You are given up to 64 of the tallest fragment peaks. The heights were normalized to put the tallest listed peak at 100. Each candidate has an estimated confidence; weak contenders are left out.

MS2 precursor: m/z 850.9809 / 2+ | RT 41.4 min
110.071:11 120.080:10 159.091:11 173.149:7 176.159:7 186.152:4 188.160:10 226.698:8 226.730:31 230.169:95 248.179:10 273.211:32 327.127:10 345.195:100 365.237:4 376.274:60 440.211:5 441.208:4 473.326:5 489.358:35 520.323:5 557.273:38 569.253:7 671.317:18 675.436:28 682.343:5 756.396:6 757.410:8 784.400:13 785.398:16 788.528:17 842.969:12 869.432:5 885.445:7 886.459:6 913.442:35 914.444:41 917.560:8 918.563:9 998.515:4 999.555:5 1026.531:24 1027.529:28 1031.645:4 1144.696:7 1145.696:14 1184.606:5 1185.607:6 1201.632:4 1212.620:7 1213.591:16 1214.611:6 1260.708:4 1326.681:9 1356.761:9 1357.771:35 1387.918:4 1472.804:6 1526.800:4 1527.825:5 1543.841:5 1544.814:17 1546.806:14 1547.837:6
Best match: [+229.1629]-DPDNLELWLK[+229.1629]
Probability: 0.99
Modified residues: a TMT 6/10/11-plex tag on the N-terminus and a TMT 6/10/11-plex tag on K10; Chemical formula: C73[13C]8H127N15[15N]2O22; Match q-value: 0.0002; Source protein: Oxaloacetate tautomerase FAHD1, mitochondrial (FAHD1, Q93ZE5); Observed mass: 1699.947 Da; Order not shown by the fragments: P2-D3
Explained peaks: 376.274 -> y1, 489.358 -> y2, 675.436 -> y3, 788.528 -> y4, 917.560 -> y5, 1144.696 -> y7, 1356.761 -> y9, 345.195 -> b1, 557.273 -> b3, 671.317 -> b4, 784.400 -> b5, 913.442 -> b6, 1026.531 -> b7, 756.396 -> a5, 885.445 -> a6, 327.127 -> int(PDN), 440.211 -> int(PDNL), 569.253 -> int(PDNLE), 682.343 -> int(PDNLEL), 159.091 -> immonium W, 230.169 -> tag ion, 886.459 -> a6 isotope, 918.563 -> y5 isotope, 1027.529 -> b7 isotope

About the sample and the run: The material is from Arabidopsis thaliana. Sample details: material: whole seedlings. Proteolysis was carried out with trypsin. Instrument and fragmentation method: Q Exactive, HCD.